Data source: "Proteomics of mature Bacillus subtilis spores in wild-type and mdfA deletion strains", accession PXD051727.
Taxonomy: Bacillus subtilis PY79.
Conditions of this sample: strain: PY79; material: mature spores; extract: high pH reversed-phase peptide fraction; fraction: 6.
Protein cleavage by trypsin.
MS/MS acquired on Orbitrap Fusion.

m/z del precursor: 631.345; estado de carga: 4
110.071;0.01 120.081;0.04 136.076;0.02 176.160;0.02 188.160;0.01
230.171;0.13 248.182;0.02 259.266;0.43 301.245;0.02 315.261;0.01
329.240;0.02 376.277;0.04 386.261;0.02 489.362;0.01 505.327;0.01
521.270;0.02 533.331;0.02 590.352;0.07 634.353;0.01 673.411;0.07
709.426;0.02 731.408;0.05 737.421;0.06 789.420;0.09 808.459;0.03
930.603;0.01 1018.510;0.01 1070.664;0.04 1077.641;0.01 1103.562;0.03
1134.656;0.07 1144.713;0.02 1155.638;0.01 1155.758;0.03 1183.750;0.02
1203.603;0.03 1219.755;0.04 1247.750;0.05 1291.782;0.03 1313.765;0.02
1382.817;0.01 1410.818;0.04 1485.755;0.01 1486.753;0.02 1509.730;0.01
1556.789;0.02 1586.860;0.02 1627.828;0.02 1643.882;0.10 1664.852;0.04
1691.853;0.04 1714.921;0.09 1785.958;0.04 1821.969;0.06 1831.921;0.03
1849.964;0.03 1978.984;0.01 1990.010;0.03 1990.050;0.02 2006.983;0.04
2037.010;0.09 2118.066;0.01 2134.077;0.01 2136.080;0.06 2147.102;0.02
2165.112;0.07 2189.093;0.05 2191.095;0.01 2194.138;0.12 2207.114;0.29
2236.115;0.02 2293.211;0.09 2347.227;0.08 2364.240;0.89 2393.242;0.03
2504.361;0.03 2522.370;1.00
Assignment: (+229.16)-VGFGFAAGGSEFGGK(+229.16)PAEK(+229.16), carrying a sodium ion in place of a proton (+21.982 Da) at an undetermined site, probability 0.90
Fragment matches: imm. F (120.08) | whole tag (230.17) | a1 (301.25) | b1 (329.24) | y1 (376.28) | b2 (386.26) | b3 (533.33) | b4 (590.35) | y4 (673.41) | a5 (709.43) | b5 (737.42) | b6 (808.46) | y6-NH3 (1070.66) | y7 (1144.71) | y8 (1291.78) | y11 (1586.86) | y12 (1643.88) | y13 (1714.92) | y14 (1785.96) | a15 (1821.97) | b15 (1849.96) | y16 (1990.05) | b18 (2147.10) | y18 (2194.14) | precursor (2522.37)